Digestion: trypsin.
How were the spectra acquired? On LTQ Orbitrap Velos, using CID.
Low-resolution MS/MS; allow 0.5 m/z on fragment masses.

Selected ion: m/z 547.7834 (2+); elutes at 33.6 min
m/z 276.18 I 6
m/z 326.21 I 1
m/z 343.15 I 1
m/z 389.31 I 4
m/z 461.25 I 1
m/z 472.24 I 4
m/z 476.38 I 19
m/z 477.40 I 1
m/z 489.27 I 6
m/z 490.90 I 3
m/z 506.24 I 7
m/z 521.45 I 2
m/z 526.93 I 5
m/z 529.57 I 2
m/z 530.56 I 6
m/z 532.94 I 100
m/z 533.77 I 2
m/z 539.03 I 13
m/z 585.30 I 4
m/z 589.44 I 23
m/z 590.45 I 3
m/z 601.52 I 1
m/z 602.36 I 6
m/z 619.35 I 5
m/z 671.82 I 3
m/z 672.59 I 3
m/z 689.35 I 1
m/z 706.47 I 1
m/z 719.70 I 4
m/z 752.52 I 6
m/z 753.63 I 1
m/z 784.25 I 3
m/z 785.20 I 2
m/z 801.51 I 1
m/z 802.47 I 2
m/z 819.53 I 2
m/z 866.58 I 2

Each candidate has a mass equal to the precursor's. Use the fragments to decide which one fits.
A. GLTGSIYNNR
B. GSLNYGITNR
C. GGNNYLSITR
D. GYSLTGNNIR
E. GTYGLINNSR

GGNNYLSITR, labeled C.

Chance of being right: 99%
Explained peaks: 589.44 y5; 476.38 y4; 539.03 precursor-H2O^2; 506.24 b5; 489.27 b5-NH3; 752.52 y6; 276.18 y2; 602.36 b6-NH3; 619.35 b6; 389.31 y3; 590.45 y5 isotope; 490.90 y8^2; 866.58 y7; 802.47 b8-NH3; 326.21 b4-NH3; 477.40 y4 isotope; 753.63 y6 isotope